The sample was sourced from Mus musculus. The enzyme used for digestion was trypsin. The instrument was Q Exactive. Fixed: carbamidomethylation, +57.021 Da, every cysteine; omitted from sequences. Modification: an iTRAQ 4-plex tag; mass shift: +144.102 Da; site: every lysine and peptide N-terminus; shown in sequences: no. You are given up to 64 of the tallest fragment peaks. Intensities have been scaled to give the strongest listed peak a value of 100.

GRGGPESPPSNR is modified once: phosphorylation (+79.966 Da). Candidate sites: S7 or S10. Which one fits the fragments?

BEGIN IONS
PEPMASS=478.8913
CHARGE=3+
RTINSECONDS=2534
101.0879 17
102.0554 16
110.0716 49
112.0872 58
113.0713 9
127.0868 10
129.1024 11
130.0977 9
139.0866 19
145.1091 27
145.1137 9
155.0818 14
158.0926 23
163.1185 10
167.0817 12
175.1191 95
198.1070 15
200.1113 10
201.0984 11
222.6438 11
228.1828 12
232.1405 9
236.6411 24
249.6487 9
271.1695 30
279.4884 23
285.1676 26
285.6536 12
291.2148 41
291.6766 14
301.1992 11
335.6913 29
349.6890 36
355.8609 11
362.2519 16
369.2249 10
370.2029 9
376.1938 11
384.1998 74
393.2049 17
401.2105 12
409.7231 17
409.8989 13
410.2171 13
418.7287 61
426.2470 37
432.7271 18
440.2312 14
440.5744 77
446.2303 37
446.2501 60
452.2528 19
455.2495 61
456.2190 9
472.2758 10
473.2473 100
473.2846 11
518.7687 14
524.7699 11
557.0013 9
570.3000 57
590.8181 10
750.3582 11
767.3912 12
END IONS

S7 bears the modification, and the peptide is GRGGPES(ph)PPSNR. What is seen for y5++ at 285.6536, y4 at 473.2473 and y5 at 570.3000 fits S7 and does not fit S10.

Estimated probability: 99%
Peak annotations:
y4: 473.2473
y1: 175.1191
b7-H3PO4++: 384.1998
b4-NH3: 455.2495
imm R-NH3: 112.0872
y5: 570.3000
p-H3PO4+++: 446.2303
b6++: 349.6890
cleaved tag: 145.1091
b5++: 285.1676
b4++: 236.6411
y1-NH3: 158.0926
b8-H3PO4++: 432.7271
imm E: 102.0554
y5++: 285.6536
b7-H3PO4: 767.3912
b10-H3PO4++: 524.7699
y3: 376.1938
b4: 472.2758
y4-NH3: 456.2190